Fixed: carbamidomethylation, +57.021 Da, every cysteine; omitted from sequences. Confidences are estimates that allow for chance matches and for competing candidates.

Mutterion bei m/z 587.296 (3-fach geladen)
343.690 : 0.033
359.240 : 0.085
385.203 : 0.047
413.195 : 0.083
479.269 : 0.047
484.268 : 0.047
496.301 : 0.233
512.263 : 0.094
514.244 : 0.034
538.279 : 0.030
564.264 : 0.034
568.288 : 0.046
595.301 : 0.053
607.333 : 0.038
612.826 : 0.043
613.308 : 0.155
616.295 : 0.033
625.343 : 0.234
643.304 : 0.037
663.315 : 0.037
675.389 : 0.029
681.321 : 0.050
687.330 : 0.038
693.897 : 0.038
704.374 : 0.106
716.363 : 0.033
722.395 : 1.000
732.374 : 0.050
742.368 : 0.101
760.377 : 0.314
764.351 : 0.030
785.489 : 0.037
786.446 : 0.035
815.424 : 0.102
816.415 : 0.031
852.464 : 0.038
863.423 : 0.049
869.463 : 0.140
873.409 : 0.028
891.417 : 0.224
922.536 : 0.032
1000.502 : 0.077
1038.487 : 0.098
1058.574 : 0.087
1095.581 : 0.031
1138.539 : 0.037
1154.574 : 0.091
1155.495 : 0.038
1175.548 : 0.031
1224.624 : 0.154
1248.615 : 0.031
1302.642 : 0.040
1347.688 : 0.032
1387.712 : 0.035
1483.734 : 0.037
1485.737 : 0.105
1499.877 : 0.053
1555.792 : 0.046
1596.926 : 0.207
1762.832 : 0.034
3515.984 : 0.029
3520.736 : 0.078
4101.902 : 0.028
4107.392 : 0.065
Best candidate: GFAHVTFMFPEHALR
Confidence: secure
Chemical formula: C83H118N22O19S | Bonds covered: 11 of 14 | Neutral mass: 1758.866 Da
Explained peaks: 722.395 -> y6, 760.377 -> b7, 625.343 -> y5, 496.301 -> y4, 891.417 -> b8, 613.308 -> b6, 869.463 -> y7, 742.368 -> b7-H2O, 1038.487 -> b9, 512.263 -> b5, 359.240 -> y3, 413.195 -> b4, 1000.502 -> y8, 595.301 -> b6-H2O, 863.423 -> a8, 479.269 -> y4-NH3, 484.268 -> a5, 568.288 -> y14^3, 1555.792 -> y13, 607.333 -> y5-H2O, 616.295 -> y10-NH3^2, 1347.688 -> y11, 1248.615 -> y10, 873.409 -> b8-H2O

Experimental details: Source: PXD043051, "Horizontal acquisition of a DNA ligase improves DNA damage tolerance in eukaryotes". Sample: Adineta vaga. Recorded for this sample: material: whole animal soluble protein extract. The proteins had been digested by trypsin. Mass spectrometer: timsTOF Pro.